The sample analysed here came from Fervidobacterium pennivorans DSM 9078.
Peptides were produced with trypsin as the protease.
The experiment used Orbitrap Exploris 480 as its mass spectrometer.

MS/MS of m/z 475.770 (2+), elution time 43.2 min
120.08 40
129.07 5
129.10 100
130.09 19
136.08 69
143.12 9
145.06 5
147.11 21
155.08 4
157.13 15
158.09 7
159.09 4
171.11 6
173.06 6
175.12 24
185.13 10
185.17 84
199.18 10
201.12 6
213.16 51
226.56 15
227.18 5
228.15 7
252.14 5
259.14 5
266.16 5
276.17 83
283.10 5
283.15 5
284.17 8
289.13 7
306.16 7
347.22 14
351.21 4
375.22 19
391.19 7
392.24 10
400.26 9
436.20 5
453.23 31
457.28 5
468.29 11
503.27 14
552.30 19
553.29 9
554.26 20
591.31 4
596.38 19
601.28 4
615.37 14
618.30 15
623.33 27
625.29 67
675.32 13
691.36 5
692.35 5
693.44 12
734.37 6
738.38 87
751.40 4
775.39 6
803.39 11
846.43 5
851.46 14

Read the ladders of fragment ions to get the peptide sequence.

The precursor has m/z 475.770 and charge 2+, which gives a neutral mass of 949.525 Da.

Starting from water plus a proton (19.018), the y series reads from the C-terminus:
y1 175.12: +156.10 = R
y2 276.17: +101.05 = T
y3 391.19: +115.02 = D
y4 554.26: +163.07 = Y
y5 625.29: +71.03 = A
y6 738.38: +113.09 = L/I
y7 851.46: +113.08 = L/I
Interval from the last y ion to the full peptide (MH+): 99.07 = V

Match = VLIAYDTR, mass (calc.) = 949.523 Da. Caveat: nothing in these steps tells L from I.

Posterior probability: 0.99
Marked peaks: 136.08: immonium Y, 158.09: y1-NH3, 175.12: y1, 185.17: a2, 199.18: LI-CO internal, 213.16: b2, 227.18: LI internal, 259.14: y2-NH3, 276.17: y2, 391.19: y3, 554.26: y4, 625.29: y5, 738.38: y6, 851.46: y7